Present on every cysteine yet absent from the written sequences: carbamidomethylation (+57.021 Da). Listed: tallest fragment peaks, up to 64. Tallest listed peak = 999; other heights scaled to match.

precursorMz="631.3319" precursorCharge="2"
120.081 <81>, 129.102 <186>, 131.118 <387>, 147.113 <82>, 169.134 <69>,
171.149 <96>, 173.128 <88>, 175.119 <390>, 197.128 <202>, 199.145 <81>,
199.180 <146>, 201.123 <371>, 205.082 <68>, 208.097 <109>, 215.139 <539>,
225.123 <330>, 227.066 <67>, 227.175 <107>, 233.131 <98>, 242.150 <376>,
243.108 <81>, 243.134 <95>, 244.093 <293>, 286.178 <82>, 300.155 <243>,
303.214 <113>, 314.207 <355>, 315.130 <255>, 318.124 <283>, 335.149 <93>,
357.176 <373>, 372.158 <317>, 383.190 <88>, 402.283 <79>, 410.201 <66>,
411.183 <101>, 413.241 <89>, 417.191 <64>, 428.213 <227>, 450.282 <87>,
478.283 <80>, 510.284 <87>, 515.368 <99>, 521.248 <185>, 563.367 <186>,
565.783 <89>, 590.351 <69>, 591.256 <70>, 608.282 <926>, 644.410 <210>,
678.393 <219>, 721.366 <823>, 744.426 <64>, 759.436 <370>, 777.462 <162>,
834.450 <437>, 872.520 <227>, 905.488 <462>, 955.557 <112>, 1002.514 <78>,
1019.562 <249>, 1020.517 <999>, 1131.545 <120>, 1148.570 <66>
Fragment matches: 175.119: y1, 335.149: y2, 521.248: y4, 608.282: y5, 721.366: y6, 834.450: y7, 905.488: y8, 1020.517: y9, 1148.570: y10, 242.150: b2, 357.176: b3, 428.213: b4, 318.124: y2-NH3, 417.191: y3-NH3, 591.256: y5-NH3, 1131.545: y10-NH3, 565.783: y10-H2O++, 225.123: b2-NH3, 410.201: b4-H2O, 411.183: b4-NH3, 173.128: int. IS-CO, 199.180: int. LI-CO, 201.123: int. IS, 227.175: int. LI, 244.093: int. QD, 314.207: int. LIS, 315.130: int. QDA, 413.241: int. DALI
Proposed peptide: IQDALISSVCR [almost certain]
Modified residues: only the fixed ones
Formula: C52H92N16O18S
Monoisotopic mass: 1260.6496 Da
Matched intensity: 60%
Likely also present: ELGGQVDLFKR, 2+, precursor 631.35. Ions: 243.134: b2, 300.155: b3, 303.214: y2, 450.282: y3, 563.367: y4, 678.393: y5, 777.462: y6, 1019.562: y9

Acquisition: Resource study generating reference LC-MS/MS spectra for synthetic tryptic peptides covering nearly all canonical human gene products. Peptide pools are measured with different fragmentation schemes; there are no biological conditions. Recorded for this sample: run type: standard. MS2 fragmentation method: HCD. No biological sample was used; the peptides were synthesised.